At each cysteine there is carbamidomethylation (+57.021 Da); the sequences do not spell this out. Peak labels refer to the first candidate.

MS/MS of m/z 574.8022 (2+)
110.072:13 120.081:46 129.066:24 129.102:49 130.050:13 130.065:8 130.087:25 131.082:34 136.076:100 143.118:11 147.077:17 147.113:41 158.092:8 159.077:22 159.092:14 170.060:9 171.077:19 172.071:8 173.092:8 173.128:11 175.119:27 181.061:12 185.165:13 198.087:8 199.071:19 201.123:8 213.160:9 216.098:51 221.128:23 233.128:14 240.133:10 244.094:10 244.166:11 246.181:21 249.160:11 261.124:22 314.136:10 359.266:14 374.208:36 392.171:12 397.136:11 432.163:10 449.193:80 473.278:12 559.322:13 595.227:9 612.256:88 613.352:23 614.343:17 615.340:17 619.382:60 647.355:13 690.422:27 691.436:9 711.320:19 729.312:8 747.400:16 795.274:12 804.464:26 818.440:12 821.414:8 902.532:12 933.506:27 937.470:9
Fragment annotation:
147.11: y1+
246.18: y2+
359.27: y3+
619.38: y5+
690.42: y6+
804.46: y7+
933.51: y8+
216.10: b2+
129.10: y1-H2O+
130.09: y1-NH3+
198.09: b2-H2O+
199.07: b2-NH3+
374.21: int(PYL)
473.28: int(PYLV)
136.08: imm(Y)
Putative peptide: TNENAPYLVK
Estimated confidence: 0.99
Close rivals: nothing close
Modified residues: none; Calculated mass: 1147.5873 Da; Intensity explained: 38%; Cleavages seen: 7 of 9; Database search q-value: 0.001; Protein: Alanine--tRNA ligase, mitochondrial (ALA1, P40825); Residues: 867-876; Precursor neutral mass: 1147.590 Da; Specificity: one end was not made by the enzyme

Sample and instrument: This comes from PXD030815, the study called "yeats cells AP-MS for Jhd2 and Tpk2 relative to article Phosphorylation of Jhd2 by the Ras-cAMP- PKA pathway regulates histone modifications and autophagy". Organism of origin: Saccharomyces cerevisiae. Recorded for this sample: material: affinity-purified protein complexes from cell lysate; medium: YPD rich medium; time: grown to OD600 1.0; extract: anti-FLAG or IgG bead affinity purification, on-bead trypsin digest. The digestion used trypsin. Instrument and fragmentation method: Q Exactive HF, HCD.